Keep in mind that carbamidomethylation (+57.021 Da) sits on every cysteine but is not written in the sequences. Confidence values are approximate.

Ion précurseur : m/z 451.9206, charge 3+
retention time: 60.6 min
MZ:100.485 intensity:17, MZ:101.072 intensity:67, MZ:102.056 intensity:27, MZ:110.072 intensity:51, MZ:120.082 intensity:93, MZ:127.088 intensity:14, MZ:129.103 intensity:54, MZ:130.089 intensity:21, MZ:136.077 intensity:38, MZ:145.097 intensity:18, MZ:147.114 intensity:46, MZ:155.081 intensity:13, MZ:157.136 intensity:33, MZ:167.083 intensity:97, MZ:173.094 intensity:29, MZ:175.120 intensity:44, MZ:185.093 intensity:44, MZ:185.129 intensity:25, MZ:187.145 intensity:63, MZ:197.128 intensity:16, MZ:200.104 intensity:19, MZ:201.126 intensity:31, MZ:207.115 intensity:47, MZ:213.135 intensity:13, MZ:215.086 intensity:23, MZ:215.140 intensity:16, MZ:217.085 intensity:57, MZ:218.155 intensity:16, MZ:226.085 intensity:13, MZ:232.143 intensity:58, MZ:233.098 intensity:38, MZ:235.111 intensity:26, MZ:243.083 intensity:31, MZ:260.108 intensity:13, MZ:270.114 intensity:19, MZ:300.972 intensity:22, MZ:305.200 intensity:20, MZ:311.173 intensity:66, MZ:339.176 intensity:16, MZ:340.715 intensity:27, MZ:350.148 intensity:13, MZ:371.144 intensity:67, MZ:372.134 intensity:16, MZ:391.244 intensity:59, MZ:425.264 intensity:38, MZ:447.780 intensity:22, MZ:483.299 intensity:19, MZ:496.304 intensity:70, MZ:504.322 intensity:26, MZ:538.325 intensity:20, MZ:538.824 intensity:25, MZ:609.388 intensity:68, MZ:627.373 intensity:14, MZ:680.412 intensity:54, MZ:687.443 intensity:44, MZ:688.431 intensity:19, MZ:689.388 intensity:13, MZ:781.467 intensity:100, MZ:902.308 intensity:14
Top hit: EMQAITALAHLR - near certain
Elemental formula: C58H100N18O17S; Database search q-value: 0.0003; Precursor neutral mass: 1352.740 Da; Residues the ladder does not order: E1-Q3, H10-L11
Assigned peaks:
MZ:100.485 intensity:17 annotation:?, MZ:101.072 intensity:67 annotation:Imm-Q, MZ:102.056 intensity:27 annotation:a1, MZ:110.072 intensity:51 annotation:Imm-H, MZ:120.082 intensity:93 annotation:?, MZ:127.088 intensity:14 annotation:?, MZ:129.103 intensity:54 annotation:?, MZ:130.089 intensity:21 annotation:?, MZ:136.077 intensity:38 annotation:?, MZ:145.097 intensity:18 annotation:?, MZ:147.114 intensity:46 annotation:?, MZ:155.081 intensity:13 annotation:?, MZ:157.136 intensity:33 annotation:?, MZ:167.083 intensity:97 annotation:?, MZ:173.094 intensity:29 annotation:?, MZ:175.120 intensity:44 annotation:y1, MZ:185.093 intensity:44 annotation:?, MZ:185.129 intensity:25 annotation:?, MZ:187.145 intensity:63 annotation:?, MZ:197.128 intensity:16 annotation:?, MZ:200.104 intensity:19 annotation:?, MZ:201.126 intensity:31 annotation:?, MZ:207.115 intensity:47 annotation:?, MZ:213.135 intensity:13 annotation:y3²⁺, MZ:215.086 intensity:23 annotation:?, MZ:215.140 intensity:16 annotation:?, MZ:217.085 intensity:57 annotation:?, MZ:218.155 intensity:16 annotation:?, MZ:226.085 intensity:13 annotation:?, MZ:232.143 intensity:58 annotation:?, MZ:233.098 intensity:38 annotation:a2, MZ:235.111 intensity:26 annotation:?, MZ:243.083 intensity:31 annotation:b2-H2O, MZ:260.108 intensity:13 annotation:?, MZ:270.114 intensity:19 annotation:?, MZ:300.972 intensity:22 annotation:?, MZ:305.200 intensity:20 annotation:y5²⁺, MZ:311.173 intensity:66 annotation:?, MZ:339.176 intensity:16 annotation:?, MZ:340.715 intensity:27 annotation:y6²⁺, MZ:350.148 intensity:13 annotation:?, MZ:371.144 intensity:67 annotation:b3-H2O, MZ:372.134 intensity:16 annotation:?, MZ:391.244 intensity:59 annotation:y7²⁺, MZ:425.264 intensity:38 annotation:y3, MZ:447.780 intensity:22 annotation:y8²⁺, MZ:483.299 intensity:19 annotation:y9²⁺, MZ:496.304 intensity:70 annotation:y4, MZ:504.322 intensity:26 annotation:?, MZ:538.325 intensity:20 annotation:y10-H2O²⁺, MZ:538.824 intensity:25 annotation:y10-NH3²⁺, MZ:609.388 intensity:68 annotation:y5, MZ:627.373 intensity:14 annotation:?, MZ:680.412 intensity:54 annotation:y6, MZ:687.443 intensity:44 annotation:?, MZ:688.431 intensity:19 annotation:?, MZ:689.388 intensity:13 annotation:?, MZ:781.467 intensity:100 annotation:y7, MZ:902.308 intensity:14 annotation:?

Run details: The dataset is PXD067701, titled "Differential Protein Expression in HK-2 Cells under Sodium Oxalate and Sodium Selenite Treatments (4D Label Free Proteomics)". Organism: Homo sapiens. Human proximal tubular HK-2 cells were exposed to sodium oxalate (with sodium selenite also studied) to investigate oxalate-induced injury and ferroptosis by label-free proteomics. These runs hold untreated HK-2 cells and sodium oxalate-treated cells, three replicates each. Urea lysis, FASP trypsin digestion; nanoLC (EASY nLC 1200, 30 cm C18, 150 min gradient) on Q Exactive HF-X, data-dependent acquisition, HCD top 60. The sample: strain: HK-2; material: cells. Proteins were digested with trypsin. Dissociation method: HCD.